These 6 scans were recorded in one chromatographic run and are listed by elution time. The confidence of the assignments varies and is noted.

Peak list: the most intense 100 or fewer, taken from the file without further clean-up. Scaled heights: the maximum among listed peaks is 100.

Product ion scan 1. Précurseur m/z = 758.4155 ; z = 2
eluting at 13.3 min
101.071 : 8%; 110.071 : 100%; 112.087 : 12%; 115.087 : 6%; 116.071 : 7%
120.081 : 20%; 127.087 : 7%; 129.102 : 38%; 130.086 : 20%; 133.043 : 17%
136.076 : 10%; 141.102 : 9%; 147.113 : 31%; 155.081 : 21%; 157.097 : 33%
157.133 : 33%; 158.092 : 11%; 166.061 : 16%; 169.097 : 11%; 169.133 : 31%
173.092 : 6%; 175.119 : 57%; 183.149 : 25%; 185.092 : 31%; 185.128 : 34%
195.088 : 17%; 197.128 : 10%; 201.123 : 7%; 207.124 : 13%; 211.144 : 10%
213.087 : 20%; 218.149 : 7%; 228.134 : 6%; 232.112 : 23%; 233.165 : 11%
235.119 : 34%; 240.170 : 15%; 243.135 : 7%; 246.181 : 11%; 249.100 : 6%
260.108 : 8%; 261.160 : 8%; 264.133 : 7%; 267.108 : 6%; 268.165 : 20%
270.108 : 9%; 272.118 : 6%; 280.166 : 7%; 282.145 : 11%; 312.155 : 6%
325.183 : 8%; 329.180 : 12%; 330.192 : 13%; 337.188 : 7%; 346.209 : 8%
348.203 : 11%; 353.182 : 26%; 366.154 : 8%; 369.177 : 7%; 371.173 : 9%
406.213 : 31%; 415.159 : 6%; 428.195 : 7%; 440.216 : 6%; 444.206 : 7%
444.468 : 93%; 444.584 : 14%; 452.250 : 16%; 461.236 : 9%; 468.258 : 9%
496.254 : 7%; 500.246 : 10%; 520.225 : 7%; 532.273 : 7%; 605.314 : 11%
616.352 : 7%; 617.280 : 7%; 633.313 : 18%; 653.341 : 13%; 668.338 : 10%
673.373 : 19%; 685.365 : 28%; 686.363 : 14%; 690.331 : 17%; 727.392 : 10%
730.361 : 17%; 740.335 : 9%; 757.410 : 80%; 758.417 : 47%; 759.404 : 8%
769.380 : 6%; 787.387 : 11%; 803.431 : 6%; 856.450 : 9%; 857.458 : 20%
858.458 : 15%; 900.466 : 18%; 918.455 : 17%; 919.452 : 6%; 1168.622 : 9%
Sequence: IPHGGGGPGIGPIC[Carbamidomethyl]VK
Confidence: almost certain
Modifications: carbamidomethylation on C14 | Neutral mass: 1514.816 Da
Peak annotations:
147.113  y1
246.181  y2
406.213  y3
616.352  y5
673.373  y6
1168.622  y13
653.341  y14(2+)
211.144  b2
348.203  b3
730.361  b9
900.466  b11
685.365  b15(2+)
129.102  y1-18
130.086  y1-17
330.192  b3-18
183.149  a2
228.134  internal GIG
268.165  internal PGI
371.173  internal PIC[Carbamidomethyl]
428.195  internal GPIC[Carbamidomethyl]
110.071  H immonium
133.043  C(cam) immonium

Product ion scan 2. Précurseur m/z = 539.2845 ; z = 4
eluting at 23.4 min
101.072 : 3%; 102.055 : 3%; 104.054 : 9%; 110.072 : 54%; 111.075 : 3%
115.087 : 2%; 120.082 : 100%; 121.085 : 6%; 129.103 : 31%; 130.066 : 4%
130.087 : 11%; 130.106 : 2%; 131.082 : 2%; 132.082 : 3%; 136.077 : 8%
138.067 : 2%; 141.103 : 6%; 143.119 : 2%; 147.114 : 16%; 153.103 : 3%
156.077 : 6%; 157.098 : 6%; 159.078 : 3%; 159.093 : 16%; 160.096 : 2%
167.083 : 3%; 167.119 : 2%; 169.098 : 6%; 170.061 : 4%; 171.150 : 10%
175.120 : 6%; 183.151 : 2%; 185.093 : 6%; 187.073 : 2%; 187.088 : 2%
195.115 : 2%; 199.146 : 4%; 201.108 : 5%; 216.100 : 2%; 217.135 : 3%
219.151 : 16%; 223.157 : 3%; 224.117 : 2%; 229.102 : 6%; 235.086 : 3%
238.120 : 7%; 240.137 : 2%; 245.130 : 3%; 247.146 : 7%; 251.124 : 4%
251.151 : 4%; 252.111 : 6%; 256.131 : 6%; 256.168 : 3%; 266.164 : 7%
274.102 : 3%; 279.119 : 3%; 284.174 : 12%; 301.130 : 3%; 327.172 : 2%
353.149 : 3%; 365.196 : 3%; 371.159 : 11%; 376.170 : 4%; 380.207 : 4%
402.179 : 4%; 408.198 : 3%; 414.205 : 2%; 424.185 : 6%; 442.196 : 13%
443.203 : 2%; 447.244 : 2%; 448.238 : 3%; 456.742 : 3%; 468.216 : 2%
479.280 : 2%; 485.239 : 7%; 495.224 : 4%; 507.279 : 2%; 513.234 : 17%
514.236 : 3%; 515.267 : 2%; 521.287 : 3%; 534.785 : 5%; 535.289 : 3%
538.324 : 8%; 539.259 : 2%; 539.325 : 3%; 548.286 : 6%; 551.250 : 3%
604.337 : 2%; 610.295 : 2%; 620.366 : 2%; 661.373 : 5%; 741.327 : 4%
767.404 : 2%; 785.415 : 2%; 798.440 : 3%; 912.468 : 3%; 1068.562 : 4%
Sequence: APSADAPMFVVGVNHLTYHK
Confidence: almost certain
Modifications: none | Neutral mass: 2153.109 Da
Peak annotations:
147.114  y1
284.174  y2
447.244  y3
548.286  y4
661.373  y5
798.440  y6
912.468  y7
456.742  y7(2+)
1068.562  y9
534.785  y9(2+)
169.098  b2
256.131  b3
327.172  b4
442.196  b5
513.234  b6
610.295  b7
741.327  b8
129.103  y1-18
130.087  y1-17
266.164  y2-18
238.120  b3-18
424.185  b5-18
495.224  b6-18
141.103  a2
485.239  a6
131.082  internal SA-28
157.098  internal VG
159.078  internal SA
167.083  internal PS-18
171.150  internal VV-28
185.093  internal PS
187.073  internal AD
199.146  internal VV
201.108  internal PM-28
219.151  internal FV-28
223.157  internal HL-28
224.117  internal NH-28
229.102  internal PM
247.146  internal FV
251.124  internal MF-28
251.151  internal HL
252.111  internal NH
256.168  internal VVG
279.119  internal MF
301.130  internal YH
365.196  internal NHL
371.159  internal PSAD
376.170  internal PMF
402.179  internal TYH
515.267  internal HLTY
104.054  M immonium
110.072  H immonium
120.082  F immonium
136.077  Y immonium
111.075  H immonium M+1
121.085  F immonium M+1
130.106  y1-18 M+1
443.203  b5 M+1
514.236  b6 M+1
535.289  y9(2+) M+1

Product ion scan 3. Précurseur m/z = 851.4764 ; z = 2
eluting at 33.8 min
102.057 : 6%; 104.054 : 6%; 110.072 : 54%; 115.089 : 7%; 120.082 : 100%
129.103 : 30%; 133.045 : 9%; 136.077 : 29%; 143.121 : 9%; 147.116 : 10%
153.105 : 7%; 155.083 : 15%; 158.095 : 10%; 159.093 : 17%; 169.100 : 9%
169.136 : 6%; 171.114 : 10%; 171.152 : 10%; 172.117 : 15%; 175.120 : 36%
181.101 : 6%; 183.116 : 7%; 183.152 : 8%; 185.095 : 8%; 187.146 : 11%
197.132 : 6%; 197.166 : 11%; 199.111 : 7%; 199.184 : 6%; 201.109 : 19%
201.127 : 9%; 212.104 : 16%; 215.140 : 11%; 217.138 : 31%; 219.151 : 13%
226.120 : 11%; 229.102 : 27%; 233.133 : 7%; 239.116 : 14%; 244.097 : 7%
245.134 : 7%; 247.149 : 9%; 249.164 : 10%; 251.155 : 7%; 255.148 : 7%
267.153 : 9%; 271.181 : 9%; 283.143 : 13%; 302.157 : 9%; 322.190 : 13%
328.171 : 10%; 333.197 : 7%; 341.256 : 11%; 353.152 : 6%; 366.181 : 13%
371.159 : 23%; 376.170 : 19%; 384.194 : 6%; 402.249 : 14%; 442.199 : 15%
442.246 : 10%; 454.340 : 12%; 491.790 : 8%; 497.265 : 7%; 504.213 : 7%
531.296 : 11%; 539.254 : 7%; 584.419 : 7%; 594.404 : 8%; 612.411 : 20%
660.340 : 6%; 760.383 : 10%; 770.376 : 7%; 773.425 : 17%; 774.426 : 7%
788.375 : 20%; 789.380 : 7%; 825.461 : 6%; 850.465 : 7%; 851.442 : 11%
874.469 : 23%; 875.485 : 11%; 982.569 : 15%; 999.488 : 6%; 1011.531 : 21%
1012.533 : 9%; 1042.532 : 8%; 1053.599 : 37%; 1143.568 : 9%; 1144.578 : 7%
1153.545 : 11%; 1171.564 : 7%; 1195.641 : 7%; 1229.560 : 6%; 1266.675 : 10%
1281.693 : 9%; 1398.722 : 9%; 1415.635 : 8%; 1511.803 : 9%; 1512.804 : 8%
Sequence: KVIISAPSADAPMFVVG
Confidence: highly likely
Modifications: none | Neutral mass: 1700.938 Da
Peak annotations:
341.256  b3
454.340  b4
612.411  b6
982.569  b10
1053.599  b11
1281.693  b13
594.404  b6-18
584.419  a6
104.054  M immonium
120.082  F immonium

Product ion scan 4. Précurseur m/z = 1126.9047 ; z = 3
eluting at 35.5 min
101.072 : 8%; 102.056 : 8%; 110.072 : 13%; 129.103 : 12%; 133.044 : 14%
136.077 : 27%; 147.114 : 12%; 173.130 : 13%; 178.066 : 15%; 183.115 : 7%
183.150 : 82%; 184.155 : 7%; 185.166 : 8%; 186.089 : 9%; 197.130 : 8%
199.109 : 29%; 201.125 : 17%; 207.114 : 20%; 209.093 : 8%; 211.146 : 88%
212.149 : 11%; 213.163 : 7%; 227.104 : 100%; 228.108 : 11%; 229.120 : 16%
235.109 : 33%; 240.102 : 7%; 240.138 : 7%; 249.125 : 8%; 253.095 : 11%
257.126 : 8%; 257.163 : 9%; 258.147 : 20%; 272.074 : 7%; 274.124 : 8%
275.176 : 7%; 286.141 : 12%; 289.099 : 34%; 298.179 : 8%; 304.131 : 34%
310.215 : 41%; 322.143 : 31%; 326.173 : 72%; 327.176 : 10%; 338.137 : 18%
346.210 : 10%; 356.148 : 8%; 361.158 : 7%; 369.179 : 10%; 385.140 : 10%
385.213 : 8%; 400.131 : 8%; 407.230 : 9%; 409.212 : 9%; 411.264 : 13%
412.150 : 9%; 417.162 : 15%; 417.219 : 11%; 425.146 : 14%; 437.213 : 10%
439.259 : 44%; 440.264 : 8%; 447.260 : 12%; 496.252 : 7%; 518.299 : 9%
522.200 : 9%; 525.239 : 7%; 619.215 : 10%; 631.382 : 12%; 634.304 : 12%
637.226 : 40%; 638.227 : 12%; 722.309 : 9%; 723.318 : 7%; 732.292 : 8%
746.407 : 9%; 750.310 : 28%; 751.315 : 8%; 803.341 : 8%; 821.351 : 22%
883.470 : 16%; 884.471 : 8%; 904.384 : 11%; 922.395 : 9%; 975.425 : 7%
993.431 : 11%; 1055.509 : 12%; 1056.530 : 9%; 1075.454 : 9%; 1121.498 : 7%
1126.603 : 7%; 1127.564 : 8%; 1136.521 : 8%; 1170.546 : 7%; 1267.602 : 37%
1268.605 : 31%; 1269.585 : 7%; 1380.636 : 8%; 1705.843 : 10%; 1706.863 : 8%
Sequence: YASIC[Carbamidomethyl]QQN[Deamidated]GLVPIVEPEVLPDGDHDLATAQK
Confidence: highly likely
Modifications: carbamidomethylation on C5 and deamidation on N8 | Neutral mass: 3377.692 Da
Peak annotations:
147.114  y1
275.176  y2
346.210  y3
447.260  y4
518.299  y5
631.382  y6
746.407  y7
883.470  y8
1055.509  y10
1170.546  y11
1267.602  y12
634.304  y12(2+)
1705.843  y16
235.109  b2
322.143  b3
1136.521  b10
129.103  y1-18
257.163  y2-18
258.147  y2-17
304.131  b3-18
417.219  b4-18
207.114  a2
286.141  internal N[Deamidated]GL
310.215  internal LVP
326.173  internal VEP
338.137  internal EPE-18
356.148  internal EPE
361.158  internal SIC[Carbamidomethyl]
385.140  internal PDGD
385.213  internal N[Deamidated]GLV
417.162  internal C[Carbamidomethyl]QQ
425.146  internal DGDH
439.259  internal PIVE
522.200  internal PDGDH
637.226  internal PDGDHD
101.072  Q immonium
102.056  E immonium
110.072  H immonium
133.044  C(cam) immonium
136.077  Y immonium
327.176  internal VEP M+1
440.264  internal PIVE M+1
638.227  internal PDGDHD M+1
884.471  y8 M+1
1268.605  y12 M+1

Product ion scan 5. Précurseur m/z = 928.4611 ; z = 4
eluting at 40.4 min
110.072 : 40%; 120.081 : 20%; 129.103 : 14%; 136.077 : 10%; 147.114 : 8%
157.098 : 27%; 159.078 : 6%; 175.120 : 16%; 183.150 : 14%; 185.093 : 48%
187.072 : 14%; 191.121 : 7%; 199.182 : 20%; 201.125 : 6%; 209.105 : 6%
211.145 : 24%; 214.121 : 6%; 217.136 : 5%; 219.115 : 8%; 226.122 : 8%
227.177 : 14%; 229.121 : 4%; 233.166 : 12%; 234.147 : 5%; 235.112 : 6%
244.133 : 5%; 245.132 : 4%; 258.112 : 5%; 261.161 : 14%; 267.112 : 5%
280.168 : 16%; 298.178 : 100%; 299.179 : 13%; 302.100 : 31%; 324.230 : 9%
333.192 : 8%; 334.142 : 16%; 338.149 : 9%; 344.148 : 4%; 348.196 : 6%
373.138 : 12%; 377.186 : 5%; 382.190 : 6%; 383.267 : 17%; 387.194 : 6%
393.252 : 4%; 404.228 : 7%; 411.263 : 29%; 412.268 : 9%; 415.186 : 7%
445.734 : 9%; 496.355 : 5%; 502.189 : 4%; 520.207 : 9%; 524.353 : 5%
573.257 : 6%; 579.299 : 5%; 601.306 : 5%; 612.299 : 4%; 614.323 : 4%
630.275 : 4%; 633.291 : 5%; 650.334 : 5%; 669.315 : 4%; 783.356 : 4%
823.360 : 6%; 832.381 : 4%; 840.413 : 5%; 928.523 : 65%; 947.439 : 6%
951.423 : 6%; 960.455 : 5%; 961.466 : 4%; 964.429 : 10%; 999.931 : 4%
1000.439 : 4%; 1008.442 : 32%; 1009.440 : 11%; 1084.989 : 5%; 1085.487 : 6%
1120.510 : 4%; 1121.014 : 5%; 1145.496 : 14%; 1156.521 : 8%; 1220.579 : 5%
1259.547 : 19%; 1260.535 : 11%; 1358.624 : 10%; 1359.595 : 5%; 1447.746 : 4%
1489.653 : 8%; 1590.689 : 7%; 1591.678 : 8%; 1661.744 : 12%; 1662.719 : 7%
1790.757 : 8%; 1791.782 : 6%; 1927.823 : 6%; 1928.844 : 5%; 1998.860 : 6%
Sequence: SPLIIFADADLDKAAAVAHEATMVNHGQC[Carbamidomethyl]C[Carbamidomethyl]VAGTR at M+1
Confidence: almost certain
Modifications: carbamidomethylation on C29 and carbamidomethylation on C30 | Neutral mass: 3709.815 Da (M+1 peak)
Peak annotations:
175.120  y1
333.192  y3
404.228  y4
823.360  y7
951.423  y8
1008.442  y9
1145.496  y10
573.257  y10(2+)
1259.547  y11
630.275  y11(2+)
1358.624  y12
1489.653  y13
1590.689  y14
1661.744  y15
1790.757  y16
1927.823  y17
964.429  y17(2+)
1998.860  y18
999.931  y18(2+)
1084.989  y20(2+)
1120.510  y21(2+)
185.093  b2
298.178  b3
411.263  b4
524.353  b5
387.194  y4-17
280.168  b3-18
393.252  b4-18
157.098  a2
383.267  a4
496.355  a5
159.078  internal GT
183.150  internal PL-28
187.072  internal AD
191.121  internal FA-28
199.182  internal LI-28
201.125  internal DL-28
209.105  internal AH
211.145  internal PL
214.121  internal VN
219.115  internal FA
227.177  internal LI
229.121  internal DL
233.166  internal IF-28
244.133  internal DK
258.112  internal ADA
261.161  internal IF
267.112  internal HE
302.100  internal DAD
324.230  internal PLI
334.142  internal FAD
338.149  internal AHE
344.148  internal DLD
373.138  internal ADAD
415.186  internal DADL
110.072  H immonium
120.081  F immonium
299.179  b3 M+1
412.268  b4 M+1
1000.439  y18(2+) M+1
1009.440  y9 M+1
1085.487  y20(2+) M+1
1121.014  y21(2+) M+1

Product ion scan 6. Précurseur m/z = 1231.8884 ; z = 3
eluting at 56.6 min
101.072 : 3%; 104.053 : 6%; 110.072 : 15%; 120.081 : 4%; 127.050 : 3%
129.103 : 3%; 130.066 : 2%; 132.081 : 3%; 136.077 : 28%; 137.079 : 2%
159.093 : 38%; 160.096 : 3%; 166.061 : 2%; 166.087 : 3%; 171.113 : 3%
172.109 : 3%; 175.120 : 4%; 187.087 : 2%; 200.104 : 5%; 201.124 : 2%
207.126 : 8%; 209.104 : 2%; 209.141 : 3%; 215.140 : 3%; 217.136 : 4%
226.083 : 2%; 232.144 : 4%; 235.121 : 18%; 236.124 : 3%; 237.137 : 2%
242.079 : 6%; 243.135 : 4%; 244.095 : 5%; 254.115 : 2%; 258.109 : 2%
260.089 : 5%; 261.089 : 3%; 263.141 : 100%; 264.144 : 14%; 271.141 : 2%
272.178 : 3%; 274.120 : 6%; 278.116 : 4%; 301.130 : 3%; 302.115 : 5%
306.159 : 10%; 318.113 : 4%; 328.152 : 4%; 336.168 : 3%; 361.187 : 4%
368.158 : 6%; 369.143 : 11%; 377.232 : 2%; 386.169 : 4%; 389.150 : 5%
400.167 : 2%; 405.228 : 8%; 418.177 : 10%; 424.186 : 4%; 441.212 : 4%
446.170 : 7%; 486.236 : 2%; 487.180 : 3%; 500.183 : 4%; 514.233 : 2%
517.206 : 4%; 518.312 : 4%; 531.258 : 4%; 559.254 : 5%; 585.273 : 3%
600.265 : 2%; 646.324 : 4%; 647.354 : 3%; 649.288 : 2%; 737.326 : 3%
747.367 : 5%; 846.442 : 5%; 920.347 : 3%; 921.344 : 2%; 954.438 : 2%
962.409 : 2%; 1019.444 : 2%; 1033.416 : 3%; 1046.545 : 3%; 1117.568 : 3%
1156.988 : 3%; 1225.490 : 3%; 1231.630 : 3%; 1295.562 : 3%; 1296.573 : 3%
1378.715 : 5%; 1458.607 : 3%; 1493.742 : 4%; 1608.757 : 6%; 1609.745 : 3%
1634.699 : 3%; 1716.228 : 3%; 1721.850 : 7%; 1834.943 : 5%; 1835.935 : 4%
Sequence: GSDWLGDQDAIHYMC[Carbamidomethyl]EQAPHAVIELENYGMPF
Confidence: about even
Neutral mass: 3692.643 Da
Peak annotations:
166.087  y1
263.141  y2
260.089  b3
446.170  b4
559.254  b5
1295.562  b12
127.050  b2-18
242.079  b3-18
418.177  a4
531.258  a5
171.113  internal LG
172.109  internal QA-28
200.104  internal QA
207.126  internal PH-28
209.104  internal HA
215.140  internal IE-28
235.121  internal PH
243.135  internal IE
244.095  internal DQ
258.109  internal EQ
274.120  internal DW-28
278.116  internal NY
301.130  internal HY
302.115  internal DW
306.159  internal APH
389.150  internal SDW
405.228  internal PHAV
518.312  internal PHAVI
647.354  internal PHAVIE
101.072  Q immonium
104.053  M immonium
110.072  H immonium
120.081  F immonium
136.077  Y immonium
159.093  W immonium
137.079  Y immonium M+1
160.096  W immonium M+1
236.124  internal PH M+1
264.144  y2 M+1
1296.573  b12 M+1

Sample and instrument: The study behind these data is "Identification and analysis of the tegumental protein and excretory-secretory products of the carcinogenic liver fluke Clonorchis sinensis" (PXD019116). Organisms in this study: Rattus norvegicus and Clonorchis sinensis. Experimental condition: time: adult stage. The protease used was trypsin. Measured on LTQ Orbitrap Elite.